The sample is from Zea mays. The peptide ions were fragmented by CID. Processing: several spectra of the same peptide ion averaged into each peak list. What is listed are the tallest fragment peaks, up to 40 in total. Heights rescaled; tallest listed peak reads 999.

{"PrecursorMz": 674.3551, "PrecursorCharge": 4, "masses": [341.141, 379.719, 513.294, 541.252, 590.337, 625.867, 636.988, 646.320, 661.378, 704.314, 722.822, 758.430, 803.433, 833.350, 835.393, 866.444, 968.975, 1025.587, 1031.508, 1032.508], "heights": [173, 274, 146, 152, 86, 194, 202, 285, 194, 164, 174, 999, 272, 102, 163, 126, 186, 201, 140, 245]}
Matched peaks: y6 at 590.337; y7 +A at 661.378; y8 +P at 758.430; y8 2+ at 379.719; y11 +PAV at 1025.587; y11 2+ at 513.294; y13 2+ +PK at 625.867; y16 2+ +PEE at 803.433; y24 3+ at 866.444; b3 +PNE at 341.141; b5 +SL at 541.252; b6 +Y at 704.314; b7 +E at 833.350; b12 2+ at 722.822; b14 2+ +PK at 835.393; b17 2+ +PAV at 968.975; b17 3+ at 646.320
Peptide candidates:
1) PNESLYEQKPEEPKPAVPALAASTK: highly likely
Modified residues: none
Molecular formula: C120H192N30O40
Calculated mass: 2693.3912 Da
Intensity explained: 87%
Backbone bonds with an ion: 11 of 24
Residues whose order the peaks leave open: N2-E3, S4-L5, Q8-K9, P10-E12, P13-K14, P15-V17, L20-K25